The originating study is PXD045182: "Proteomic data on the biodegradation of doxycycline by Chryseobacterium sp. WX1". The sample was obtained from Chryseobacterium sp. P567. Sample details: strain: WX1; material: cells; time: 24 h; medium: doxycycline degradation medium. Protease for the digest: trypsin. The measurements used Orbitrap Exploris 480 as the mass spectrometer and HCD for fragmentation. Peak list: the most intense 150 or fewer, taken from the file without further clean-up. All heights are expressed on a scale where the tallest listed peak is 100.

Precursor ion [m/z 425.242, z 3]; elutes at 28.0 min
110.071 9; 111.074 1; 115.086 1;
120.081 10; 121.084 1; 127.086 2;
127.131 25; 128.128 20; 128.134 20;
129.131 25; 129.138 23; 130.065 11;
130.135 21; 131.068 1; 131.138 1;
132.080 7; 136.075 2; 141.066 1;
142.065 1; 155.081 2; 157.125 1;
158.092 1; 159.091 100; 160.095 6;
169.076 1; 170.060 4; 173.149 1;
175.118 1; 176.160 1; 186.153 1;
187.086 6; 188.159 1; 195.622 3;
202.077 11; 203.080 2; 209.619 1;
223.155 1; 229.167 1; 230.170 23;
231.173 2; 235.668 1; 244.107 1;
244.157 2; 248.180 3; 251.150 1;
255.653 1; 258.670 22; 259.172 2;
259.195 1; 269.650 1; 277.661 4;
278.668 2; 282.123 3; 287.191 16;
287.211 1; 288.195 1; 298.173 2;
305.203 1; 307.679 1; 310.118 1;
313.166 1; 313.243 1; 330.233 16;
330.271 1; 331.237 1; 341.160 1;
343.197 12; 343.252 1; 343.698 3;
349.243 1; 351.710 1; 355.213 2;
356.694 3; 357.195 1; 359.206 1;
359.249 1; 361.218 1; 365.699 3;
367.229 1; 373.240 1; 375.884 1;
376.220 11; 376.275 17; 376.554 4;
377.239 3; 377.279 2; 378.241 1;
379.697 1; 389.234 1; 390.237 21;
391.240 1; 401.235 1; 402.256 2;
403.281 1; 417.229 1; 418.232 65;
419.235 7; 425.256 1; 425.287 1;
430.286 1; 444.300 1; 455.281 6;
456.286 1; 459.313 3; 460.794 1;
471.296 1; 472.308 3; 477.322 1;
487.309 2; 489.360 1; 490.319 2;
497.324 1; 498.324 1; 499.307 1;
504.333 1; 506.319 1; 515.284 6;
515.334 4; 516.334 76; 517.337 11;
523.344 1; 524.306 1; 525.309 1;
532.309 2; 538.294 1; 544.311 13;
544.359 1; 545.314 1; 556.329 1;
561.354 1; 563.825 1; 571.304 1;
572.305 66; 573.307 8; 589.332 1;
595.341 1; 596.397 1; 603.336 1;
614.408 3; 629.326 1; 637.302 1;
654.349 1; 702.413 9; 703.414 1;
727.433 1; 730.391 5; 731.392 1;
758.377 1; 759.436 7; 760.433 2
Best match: (+229.16)-GMPGWGT(-18.01)K(+229.16)
Conf.: probable
Modifications: a TMT 6/10/11-plex tag on the N-terminus, dehydration on T7 and a TMT 6/10/11-plex tag on K8 | Formula: C53[13C]8H94N12[15N]2O13S | Calculated mass: 1272.7055 Da | Intensity explained: 76% | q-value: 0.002 | Neutral mass: 1272.704 Da | Order taken from the database: none
Peak annotations: {"127.086": "internal PG-CO", "127.131": "reporter ion", "128.128": "reporter ion", "128.134": "reporter ion", "129.131": "reporter ion", "129.138": "reporter ion", "130.135": "reporter ion", "131.138": "reporter ion", "141.066": "internal GT(-18.01)", "155.081": "internal PG", "159.091": "imm W", "160.095": "imm W M+1", "230.170": "whole tag", "231.173": "whole tag M+1", "244.107": "internal GW", "258.670": "y3^2+", "259.172": "y3^2+ M+1", "259.195": "a1", "287.191": "b1", "288.195": "b1 M+1", "341.160": "internal PGW", "343.197": "y4-NH3^2+", "343.698": "y4-NH3^2+ M+1", "351.710": "y4^2+", "359.249": "y1-NH3", "376.275": "y1", "377.279": "y1 M+1", "390.237": "a2", "391.240": "a2 M+1", "418.232": "b2", "419.235": "b2 M+1", "459.313": "y2", "498.324": "y3-H2O", "499.307": "y3-NH3", "515.284": "b3", "516.334": "y3", "517.337": "y3 M+1", "544.311": "a4", "545.314": "a4 M+1", "572.305": "b4", "573.307": "b4 M+1", "702.413": "y4", "703.414": "y4 M+1", "730.391": "a5", "731.392": "a5 M+1", "758.377": "b5", "759.436": "y5", "760.433": "y5 M+1"}